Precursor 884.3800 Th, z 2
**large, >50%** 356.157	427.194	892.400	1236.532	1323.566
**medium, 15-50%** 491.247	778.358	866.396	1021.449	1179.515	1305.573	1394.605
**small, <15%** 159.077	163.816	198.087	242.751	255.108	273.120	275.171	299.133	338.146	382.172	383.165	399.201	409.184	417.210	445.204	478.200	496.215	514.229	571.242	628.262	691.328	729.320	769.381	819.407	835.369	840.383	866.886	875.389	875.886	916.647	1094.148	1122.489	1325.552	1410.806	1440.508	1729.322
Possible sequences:
* TGGGTASGGTEGGSAESEGAK, 0.99
Chemical formula: C67H110N22O34
Bonds covered: 13 of 20
Protein match: Heterogeneous nuclear ribonucleoprotein D0 (HNRNPD, Q14103)
Species: Homo sapiens
Residues the ladder does not order: T1-G2, A15-E16, S17-E18, G19-K21
Assignments: b2 = 159.077, b3-18 = 198.087, b4-18 = 255.108, b4 = 273.120, y3 = 275.171, b5-18 = 356.157, a6 = 417.210, b6-18 = 427.194, b6 = 445.204, y5 = 491.247, b7-18 = 514.229, b8-18 = 571.242, b9-18 = 628.262, y7 = 691.328, b10-18 = 729.320, y8 = 778.358, precursor-18^2 = 875.389, precursor-18^2+i = 875.886, y10 = 892.400, y11 = 1021.449, y12 = 1122.489, y13 = 1179.515, y14 = 1236.532, y15 = 1323.566, y16 = 1394.605

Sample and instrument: The sample under study is from Homo sapiens. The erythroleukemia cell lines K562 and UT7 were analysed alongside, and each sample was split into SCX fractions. Fragmentation method: HCD.